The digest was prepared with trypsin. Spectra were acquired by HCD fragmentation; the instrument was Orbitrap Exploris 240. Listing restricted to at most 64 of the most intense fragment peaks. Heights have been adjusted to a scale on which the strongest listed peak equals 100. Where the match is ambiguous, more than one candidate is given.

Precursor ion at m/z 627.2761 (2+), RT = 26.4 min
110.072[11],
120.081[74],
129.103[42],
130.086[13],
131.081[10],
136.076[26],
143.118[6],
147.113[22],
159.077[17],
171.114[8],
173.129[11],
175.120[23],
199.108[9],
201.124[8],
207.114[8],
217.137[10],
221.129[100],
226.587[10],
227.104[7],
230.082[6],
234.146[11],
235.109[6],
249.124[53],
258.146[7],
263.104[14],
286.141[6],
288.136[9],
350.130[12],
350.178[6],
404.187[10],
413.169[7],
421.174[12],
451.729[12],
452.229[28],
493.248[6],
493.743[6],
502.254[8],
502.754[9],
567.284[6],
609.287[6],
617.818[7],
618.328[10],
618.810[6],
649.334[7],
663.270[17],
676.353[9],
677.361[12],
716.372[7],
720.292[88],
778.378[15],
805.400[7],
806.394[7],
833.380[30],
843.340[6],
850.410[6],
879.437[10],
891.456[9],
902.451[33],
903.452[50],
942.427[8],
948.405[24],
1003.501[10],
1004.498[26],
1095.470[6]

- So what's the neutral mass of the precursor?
  The m/z less the proton mass (1.00728), all multiplied by 2, is 1252.538 Da.

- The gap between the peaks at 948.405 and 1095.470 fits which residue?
  Delta = 147.065; match: phenylalanine (F) (residue mass 147.068).

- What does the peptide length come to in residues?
  The peptide has 12 residues.

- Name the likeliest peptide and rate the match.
  #1 ASFDLGGSDNDR | very strong

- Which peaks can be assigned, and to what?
  720.292 (y7); 120.081 (imm F); 833.380 (y8); 948.405 (y9); 175.120 (y1); 663.270 (y6); 159.077 (b2); 421.174 (b4); 404.187 (y3); 131.081 (a2); 288.136 (b3-18); 1095.470 (y10); 286.141 (int. DLG)
Another precursor seems to contribute: TFTPEGETLEK [z=2] - 147.113 (y1); 249.124 (b2); 676.353 (y6); 805.400 (y7); 902.451 (y8); 1003.501 (y9)